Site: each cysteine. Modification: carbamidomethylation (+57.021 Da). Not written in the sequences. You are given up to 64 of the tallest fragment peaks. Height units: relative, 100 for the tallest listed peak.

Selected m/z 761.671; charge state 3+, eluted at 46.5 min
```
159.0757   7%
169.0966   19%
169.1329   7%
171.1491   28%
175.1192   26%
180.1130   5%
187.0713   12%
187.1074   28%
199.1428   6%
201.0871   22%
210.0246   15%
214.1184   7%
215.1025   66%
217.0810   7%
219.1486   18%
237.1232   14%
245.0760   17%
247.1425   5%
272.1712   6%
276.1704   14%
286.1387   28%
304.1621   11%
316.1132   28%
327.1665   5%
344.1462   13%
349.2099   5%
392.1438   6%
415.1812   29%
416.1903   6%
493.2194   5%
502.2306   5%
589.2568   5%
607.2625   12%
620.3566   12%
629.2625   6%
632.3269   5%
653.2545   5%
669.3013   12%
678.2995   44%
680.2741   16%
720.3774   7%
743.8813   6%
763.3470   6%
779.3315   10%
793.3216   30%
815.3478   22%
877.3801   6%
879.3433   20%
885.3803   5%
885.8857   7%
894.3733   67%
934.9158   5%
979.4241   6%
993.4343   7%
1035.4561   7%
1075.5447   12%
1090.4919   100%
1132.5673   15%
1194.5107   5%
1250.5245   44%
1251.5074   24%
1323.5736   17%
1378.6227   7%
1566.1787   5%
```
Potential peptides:
#1 VDAEVDEFKCPVTDANCTGR (very high, 99%)
Bond coverage: 15 of 19
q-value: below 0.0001
Residues the ladder does not order: V1-D2, D6-E7, C17-G19
Fragment assignments: y10 (1090.4919), y8 (894.3733), b2 (215.1025), y6 (678.2995), y11 (1250.5245), y7 (793.3216), b4 (415.1812), a2 (187.1074), b3 (286.1387), int DAE (316.1132), y1 (175.1192), int AE (201.0871), int DE (245.0760), int FK (276.1704), int EVD (344.1462), y5 (607.2625), int DA (187.0713), y15²⁺ iso1 (885.8857), y12 (1378.6227), int TG (159.0757), y9 (993.4343), int TD (217.0810), y13²⁺ (763.3470), int DEF (392.1438), y4 (493.2194), y16²⁺ (934.9158), y15²⁺ (885.3803), y5-H2O (589.2568)

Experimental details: The digesting enzyme was trypsin. The mass spectrometer used for acquisition was Q Exactive.